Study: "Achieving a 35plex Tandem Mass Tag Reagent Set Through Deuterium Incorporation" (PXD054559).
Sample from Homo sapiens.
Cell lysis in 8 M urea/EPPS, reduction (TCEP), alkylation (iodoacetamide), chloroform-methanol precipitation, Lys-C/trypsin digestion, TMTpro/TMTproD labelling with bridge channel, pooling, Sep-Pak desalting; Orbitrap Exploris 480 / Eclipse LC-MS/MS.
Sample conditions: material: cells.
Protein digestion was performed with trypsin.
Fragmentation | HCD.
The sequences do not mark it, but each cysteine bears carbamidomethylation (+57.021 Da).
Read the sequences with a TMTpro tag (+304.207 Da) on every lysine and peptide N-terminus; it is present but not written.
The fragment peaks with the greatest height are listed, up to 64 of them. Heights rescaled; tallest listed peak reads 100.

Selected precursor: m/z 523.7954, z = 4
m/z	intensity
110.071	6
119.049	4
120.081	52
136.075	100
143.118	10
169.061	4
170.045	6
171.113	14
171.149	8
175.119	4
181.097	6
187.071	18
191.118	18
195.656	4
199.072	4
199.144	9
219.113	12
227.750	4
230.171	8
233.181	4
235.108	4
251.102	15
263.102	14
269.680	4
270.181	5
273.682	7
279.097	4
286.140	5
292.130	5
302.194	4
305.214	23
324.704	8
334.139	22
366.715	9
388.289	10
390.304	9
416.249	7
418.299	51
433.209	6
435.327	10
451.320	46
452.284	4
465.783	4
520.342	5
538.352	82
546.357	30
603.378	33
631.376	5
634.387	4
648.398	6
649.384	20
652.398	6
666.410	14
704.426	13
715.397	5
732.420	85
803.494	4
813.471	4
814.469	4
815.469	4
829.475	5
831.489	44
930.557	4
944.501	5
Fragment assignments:
mz,ion
120.081,imm F
136.075,imm Y
143.118,internal VA-CO
169.061,internal GE-H2O
171.113,internal VA
171.149,internal VV-CO
187.071,internal GE
191.118,internal AF-CO
199.144,internal VV
219.113,internal AF
235.108,internal FD-CO
251.102,internal DY-CO
263.102,internal FD
269.680,y2 2+
270.181,internal VVA
279.097,internal DY
286.140,internal GEV
292.130,internal YQ
305.214,whole tag
324.704,y3-H2O 2+
334.139,internal AFD
390.304,a1
418.299,b1
433.209,internal VAFD
451.320,y1
520.342,y2-H2O
538.352,y2
546.357,b2
603.378,b3
648.398,y3-H2O
649.384,y3-NH3
666.410,y3
704.426,a4
715.397,b4-NH3
732.420,b4
803.494,a5
813.471,b5-H2O
814.469,b5-NH3
815.469,b5-NH3 M+1
829.475,y4
831.489,b5
930.557,b6
944.501,y5
Sequence: LQGEVVAFDYQSK
Reliability: high
Mods: only the fixed ones
Chemical formula: C83[13C]14H152N18[15N]4O28
Backbone bonds with an ion: 11 of 12
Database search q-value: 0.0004